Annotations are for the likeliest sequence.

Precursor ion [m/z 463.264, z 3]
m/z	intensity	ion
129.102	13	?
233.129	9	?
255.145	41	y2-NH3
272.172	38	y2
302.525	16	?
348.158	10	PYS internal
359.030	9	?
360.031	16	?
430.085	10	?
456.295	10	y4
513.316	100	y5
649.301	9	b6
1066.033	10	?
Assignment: MPYSIGLLGAIPR, very likely
Modified residues: none
Molecular formula: C64H106N16O16S
Bonds covered: 4 of 12
Observed mass: 1386.770 Da
Residues the ladder does not order: M1-G6, A10-I11, P12-R13

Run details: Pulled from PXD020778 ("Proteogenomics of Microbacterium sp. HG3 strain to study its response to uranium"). The sample derives from Microbacterium sp. The digestion used trypsin. The measurements were made on Q Exactive HF.